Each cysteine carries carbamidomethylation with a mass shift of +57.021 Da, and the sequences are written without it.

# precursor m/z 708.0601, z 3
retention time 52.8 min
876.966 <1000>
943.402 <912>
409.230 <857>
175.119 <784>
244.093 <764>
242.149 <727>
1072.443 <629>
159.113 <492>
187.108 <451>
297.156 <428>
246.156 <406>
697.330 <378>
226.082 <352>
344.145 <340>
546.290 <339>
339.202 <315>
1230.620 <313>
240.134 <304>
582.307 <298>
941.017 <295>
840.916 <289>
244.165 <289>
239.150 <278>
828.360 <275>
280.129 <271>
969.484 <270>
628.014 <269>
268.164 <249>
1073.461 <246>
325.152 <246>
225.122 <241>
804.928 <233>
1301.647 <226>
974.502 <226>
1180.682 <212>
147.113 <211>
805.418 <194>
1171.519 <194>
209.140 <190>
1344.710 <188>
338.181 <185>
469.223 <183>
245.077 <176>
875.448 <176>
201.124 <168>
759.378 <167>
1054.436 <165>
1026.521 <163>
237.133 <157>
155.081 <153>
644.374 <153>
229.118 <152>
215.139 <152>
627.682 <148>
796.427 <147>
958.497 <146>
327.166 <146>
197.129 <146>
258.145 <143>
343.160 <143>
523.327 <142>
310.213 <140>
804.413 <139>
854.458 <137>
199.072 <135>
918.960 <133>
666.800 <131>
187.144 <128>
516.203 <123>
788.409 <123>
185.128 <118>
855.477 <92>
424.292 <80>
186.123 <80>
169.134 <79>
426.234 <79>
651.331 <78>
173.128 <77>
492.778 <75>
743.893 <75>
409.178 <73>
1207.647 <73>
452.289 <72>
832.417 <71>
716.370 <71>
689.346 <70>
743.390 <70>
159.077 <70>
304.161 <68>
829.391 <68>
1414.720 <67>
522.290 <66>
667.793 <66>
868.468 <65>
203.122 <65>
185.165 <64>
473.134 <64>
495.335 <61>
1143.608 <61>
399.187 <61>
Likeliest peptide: IQKPGLALAGFTEHLHPHR
Confidence: high, 99%
Modifications: none
Molecular formula: C97H152N30O24
Theoretical neutral mass: 2121.1596 Da
Mass error: -0.5 ppm
Bond coverage: 11 of 18
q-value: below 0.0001
Protein: HPr kinase/phosphorylase (hprK, Q1CY36)
Organism: Myxococcus xanthus
Order not shown by the fragments: I1-Q2, P4-L6, G10-F11, T12-E13, H14-L15, P17-H18
Peak annotations: 175.12 = y1 | 409.23 = y3 | 546.29 = y4 | 796.43 = y6 | 1026.52 = y8 | 1230.62 = y10 | 1301.65 = y11 | 651.33 = y11^2 | 1414.72 = y12 | 743.39 = y13^2 | 876.97 = y16^2 | 941.02 = y17^2 | 627.68 = y17^3 | 242.15 = b2 | 868.47 = y16-NH3^2 | 225.12 = b2-NH3 | 1180.68 = b12-NH3 | 268.16 = internal PGL | 339.20 = internal PGLA | 452.29 = internal PGLAL | 523.33 = internal PGLALA | 628.01 = y17^3+i | 743.89 = y13^2+i

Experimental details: Species of origin: Myxococcus xanthus DK 1622. Sample details: strain: DK1622 derivative. Digestion protease: trypsin. Spectrometer: Q Exactive.